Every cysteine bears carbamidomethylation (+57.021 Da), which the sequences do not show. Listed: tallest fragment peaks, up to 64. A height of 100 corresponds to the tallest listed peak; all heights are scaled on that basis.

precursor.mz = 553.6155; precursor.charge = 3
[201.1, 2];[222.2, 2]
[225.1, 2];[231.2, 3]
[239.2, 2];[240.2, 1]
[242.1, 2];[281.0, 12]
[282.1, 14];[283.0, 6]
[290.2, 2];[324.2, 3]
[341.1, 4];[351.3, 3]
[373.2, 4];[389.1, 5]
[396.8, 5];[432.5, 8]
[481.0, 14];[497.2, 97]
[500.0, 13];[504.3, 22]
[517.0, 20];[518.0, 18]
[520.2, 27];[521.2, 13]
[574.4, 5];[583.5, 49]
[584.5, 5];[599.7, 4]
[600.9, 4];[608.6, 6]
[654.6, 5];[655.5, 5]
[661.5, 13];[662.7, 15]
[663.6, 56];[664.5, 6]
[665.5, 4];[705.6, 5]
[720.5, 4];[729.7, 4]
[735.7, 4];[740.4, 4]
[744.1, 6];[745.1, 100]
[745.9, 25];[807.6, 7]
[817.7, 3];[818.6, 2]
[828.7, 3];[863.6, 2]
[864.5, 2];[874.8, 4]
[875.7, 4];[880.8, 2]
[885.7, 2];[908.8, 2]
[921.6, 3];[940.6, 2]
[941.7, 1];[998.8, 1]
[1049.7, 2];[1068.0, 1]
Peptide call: GIYCGPGHGVSIGSLGK - 95%
PTMs: only the fixed ones
Molecular formula: C72H115N21O22S
Theoretical neutral mass: 1657.8246 Da
Explained intensity: 50%
Bond coverage: 6 of 16
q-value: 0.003
Neutral mass: 1657.825 Da
Residues the ladder does not order: G1-I2, G5-H8, G9-V10, S11-I12, G13-K17
Fragment annotation: 231.2 is y5++; 497.2 is y15+++; 500.0 is b10++; 583.5 is y13++; 599.7 is b12++; 661.5 is y7; 663.6 is y14++; 745.1 is y15++; 817.7 is y9

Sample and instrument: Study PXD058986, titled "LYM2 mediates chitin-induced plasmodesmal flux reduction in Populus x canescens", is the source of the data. The biological material was derived from Populus tremula x Populus alba. The peptides come from proteins digested with trypsin. The instrument used was LTQ Orbitrap Velos. MS2 resolution: low (0.5 m/z tolerance).